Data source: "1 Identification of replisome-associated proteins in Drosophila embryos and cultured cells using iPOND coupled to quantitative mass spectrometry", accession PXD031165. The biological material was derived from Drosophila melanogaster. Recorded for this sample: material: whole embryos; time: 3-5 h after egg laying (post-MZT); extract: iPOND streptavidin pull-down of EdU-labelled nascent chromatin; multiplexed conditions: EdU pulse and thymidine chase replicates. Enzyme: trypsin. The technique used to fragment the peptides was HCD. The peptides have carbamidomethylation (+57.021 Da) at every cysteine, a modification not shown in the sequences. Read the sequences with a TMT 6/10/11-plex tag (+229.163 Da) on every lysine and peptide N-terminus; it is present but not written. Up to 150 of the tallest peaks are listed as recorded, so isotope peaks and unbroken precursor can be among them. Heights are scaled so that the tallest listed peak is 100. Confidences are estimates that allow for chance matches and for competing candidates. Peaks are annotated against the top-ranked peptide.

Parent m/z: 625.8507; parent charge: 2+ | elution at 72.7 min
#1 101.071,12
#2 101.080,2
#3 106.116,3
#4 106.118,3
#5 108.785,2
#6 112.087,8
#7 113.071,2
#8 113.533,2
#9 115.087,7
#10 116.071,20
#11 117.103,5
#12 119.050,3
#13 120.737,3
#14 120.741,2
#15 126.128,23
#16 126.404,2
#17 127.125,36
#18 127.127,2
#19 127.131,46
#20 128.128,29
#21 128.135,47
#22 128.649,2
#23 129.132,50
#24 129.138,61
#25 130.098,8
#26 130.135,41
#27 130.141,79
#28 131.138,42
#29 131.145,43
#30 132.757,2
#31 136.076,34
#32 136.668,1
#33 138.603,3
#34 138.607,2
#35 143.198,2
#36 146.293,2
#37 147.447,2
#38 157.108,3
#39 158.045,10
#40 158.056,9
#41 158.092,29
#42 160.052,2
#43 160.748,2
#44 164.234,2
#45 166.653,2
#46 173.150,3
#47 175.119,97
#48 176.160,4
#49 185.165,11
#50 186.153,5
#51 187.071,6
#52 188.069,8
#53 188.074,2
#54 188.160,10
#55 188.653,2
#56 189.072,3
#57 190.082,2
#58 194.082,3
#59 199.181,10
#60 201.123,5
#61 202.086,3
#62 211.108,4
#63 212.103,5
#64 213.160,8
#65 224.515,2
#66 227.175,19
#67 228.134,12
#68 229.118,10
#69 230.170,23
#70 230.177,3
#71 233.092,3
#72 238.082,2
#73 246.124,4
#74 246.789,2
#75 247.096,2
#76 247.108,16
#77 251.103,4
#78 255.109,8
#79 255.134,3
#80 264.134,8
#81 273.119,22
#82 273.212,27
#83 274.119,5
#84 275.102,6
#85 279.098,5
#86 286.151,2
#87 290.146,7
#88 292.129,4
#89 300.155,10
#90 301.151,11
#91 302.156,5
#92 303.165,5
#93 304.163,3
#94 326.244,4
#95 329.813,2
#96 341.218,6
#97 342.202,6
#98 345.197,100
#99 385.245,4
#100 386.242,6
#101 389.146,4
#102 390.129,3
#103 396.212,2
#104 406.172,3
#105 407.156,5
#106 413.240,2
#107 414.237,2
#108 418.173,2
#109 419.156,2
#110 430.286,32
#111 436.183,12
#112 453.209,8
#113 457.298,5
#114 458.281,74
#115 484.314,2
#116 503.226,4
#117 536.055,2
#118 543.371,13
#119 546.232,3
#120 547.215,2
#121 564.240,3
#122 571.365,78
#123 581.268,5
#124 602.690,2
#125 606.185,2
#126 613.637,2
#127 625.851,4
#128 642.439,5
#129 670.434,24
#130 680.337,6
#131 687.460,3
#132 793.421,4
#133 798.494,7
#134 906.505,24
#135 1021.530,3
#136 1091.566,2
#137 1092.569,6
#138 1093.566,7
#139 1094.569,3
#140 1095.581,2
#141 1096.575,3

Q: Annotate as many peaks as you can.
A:
175.12	y1
290.15	y2
453.21	y3
581.27	y4
680.34	y5
793.42	y6
906.51	y7
345.20	b1
458.28	b2
571.37	b3
670.43	b4
798.49	b5
157.11	y1-H2O
158.09	y1-NH3
273.12	y2-NH3
436.18	y3-NH3
564.24	y4-NH3
430.29	a2
543.37	a3
642.44	a4
625.85	prec++
185.17	internal LV-CO
199.18	internal IL-CO
213.16	internal LV
227.18	internal IL
228.13	internal VQ
251.10	internal YD-CO
264.13	internal QY-CO
279.10	internal YD
292.13	internal QY
326.24	internal ILV
341.22	internal LVQ
407.16	internal QYD
101.07	imm. Q
112.09	imm. R-NH3
136.08	imm. Y
230.17	intact tag
126.13	reporter
127.13	reporter
127.13	reporter
127.13	reporter
128.13	reporter
128.14	reporter
129.13	reporter
129.14	reporter
130.14	reporter
130.14	reporter
131.14	reporter
131.15	reporter

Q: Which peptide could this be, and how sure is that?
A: DILVQYDR
Posterior probability: 99%

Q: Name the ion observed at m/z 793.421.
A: The peak at m/z 793.421 is y6: the last 6 residues (LVQYDR), charge 1+.

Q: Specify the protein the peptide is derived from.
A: Small ribosomal subunit protein uS9 (RpS16, Q9W237), residues 112 to 119.

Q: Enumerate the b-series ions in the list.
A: b1, b2, b3, b4 and b5.